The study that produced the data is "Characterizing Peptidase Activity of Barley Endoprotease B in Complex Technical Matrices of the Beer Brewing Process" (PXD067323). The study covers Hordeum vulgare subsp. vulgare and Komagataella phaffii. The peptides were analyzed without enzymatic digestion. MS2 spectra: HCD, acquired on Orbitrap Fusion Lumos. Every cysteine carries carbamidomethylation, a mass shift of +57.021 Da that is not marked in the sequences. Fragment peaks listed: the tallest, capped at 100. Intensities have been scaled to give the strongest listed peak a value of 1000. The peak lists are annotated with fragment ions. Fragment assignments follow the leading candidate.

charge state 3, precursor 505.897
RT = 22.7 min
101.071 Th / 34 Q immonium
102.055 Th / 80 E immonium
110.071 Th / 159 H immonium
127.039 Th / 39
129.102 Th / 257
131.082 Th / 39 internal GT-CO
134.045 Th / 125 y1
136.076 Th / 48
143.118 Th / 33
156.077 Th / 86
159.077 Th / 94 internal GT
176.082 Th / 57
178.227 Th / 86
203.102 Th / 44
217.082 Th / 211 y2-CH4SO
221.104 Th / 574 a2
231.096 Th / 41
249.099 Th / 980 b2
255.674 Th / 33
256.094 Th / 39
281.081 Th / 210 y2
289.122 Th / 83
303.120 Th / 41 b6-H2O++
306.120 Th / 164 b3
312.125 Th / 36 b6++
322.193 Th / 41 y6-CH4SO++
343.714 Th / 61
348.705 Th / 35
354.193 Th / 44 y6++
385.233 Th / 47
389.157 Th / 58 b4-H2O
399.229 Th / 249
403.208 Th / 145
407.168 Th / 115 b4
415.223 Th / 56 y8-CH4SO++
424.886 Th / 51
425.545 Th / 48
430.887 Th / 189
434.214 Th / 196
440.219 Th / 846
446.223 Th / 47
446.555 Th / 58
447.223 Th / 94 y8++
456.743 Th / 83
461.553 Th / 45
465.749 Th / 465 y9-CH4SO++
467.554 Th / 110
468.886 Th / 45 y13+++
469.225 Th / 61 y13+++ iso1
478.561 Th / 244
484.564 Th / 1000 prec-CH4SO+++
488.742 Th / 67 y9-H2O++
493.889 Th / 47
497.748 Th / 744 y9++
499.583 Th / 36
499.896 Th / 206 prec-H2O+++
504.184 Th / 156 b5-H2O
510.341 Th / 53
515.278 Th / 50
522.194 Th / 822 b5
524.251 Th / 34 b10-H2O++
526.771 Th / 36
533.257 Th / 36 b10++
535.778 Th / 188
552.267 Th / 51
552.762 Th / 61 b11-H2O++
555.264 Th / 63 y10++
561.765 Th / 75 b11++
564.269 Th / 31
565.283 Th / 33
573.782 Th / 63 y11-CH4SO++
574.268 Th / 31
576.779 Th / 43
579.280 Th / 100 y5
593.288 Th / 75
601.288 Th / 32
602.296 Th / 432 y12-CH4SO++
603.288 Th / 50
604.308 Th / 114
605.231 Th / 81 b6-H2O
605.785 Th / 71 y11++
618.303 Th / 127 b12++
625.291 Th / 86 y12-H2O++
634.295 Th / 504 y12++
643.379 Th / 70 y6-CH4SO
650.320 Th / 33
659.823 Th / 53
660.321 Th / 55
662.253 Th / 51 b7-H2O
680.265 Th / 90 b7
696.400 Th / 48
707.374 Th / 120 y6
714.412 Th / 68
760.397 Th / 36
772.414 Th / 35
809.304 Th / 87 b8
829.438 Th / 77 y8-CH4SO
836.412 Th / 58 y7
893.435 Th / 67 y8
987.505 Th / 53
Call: [Gln->pyro-Glu]-QHGTDTGEKKGIM[Oxidation]D
Chance of being right: 99%
Alternatives: none
Modified residues: cyclisation to pyroglutamate on the N-terminus and oxidation on M13
Molecular formula: C61H98N18O25S
Theoretical neutral mass: 1514.6671 Da
Bond coverage: 13 of 13
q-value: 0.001
Neutral mass: 1514.669 Da